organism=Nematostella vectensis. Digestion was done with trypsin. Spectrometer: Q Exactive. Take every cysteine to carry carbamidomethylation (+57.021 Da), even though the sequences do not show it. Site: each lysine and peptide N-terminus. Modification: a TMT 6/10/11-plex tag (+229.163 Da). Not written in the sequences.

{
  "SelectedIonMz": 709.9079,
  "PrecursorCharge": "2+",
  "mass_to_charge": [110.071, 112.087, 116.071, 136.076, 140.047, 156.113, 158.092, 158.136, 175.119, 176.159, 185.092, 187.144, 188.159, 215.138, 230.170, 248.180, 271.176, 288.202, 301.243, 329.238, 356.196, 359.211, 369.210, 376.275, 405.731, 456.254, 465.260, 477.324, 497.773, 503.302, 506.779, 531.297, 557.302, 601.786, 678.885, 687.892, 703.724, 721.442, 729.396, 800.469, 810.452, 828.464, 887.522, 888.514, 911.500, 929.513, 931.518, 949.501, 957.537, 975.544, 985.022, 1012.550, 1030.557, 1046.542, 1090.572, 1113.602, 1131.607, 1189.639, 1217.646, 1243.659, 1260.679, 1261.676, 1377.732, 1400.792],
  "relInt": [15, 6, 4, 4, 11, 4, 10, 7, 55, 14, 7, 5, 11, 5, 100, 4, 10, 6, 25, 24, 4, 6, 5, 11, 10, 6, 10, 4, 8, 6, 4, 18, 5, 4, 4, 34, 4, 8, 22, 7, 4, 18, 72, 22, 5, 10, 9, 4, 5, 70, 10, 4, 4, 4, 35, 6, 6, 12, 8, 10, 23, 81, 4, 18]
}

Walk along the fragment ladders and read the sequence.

The precursor appears at m/z 709.9079 with charge 2+; its neutral mass is 1417.801 Da.

Reading from the C-terminal end, the y series starts at water plus a proton (19.018):
y1 175.119: +156.101 = R
y2 288.202: +113.083 = L/I
y ion 888.514: +600.312 = an unresolved gap
y ion 975.544: +87.030 = S
y ion 1090.572: +115.028 = D
Step from the last y ion to MH+: 328.24 = V with the terminal +229.16

b ladder as read from the N-terminus, with a proton (1.007) as the base:
b1 329.238: +328.231 = V with the terminal +229.16
b3 531.297: +202.059 = a gap that fits A + M, or D + S (order open)
b5 729.396: +198.099 = a gap that fits P + T (order open)
b6 828.464: +99.068 = V
b7 929.513: +101.049 = T
b8 1030.557: +101.044 = T
b9 1131.607: +101.050 = T
Taking water and the last b ion from MH+ leaves 269.19 = a gap that fits L/I + R (order open)

These singly charged ions give only part of the sequence: VDS<198.099>VTTTLR. Read L as L or I.

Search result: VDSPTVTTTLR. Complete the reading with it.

198.099: PT, 198.100 by calculation
Whole peptide: calculated 1417.798 Da, measured 1417.801.

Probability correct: 99%
Fragment ions:
- y1, 175.119
- y2, 288.202
- y8, 888.514
- y9, 975.544
- y10, 1090.572
- b1, 329.238
- b3, 531.297
- b5, 729.396
- b6, 828.464
- b7, 929.513
- b8, 1030.557
- b9, 1131.607
- y1-NH3, 158.092
- y2-NH3, 271.176
- y9-H2O, 957.537
- b6-H2O, 810.452
- b7-H2O, 911.500
- b8-H2O, 1012.550
- b9-H2O, 1113.602
- a1, 301.243
- a3, 503.302
- a6, 800.469
- R-NH3 immonium, 112.087
- whole tag, 230.170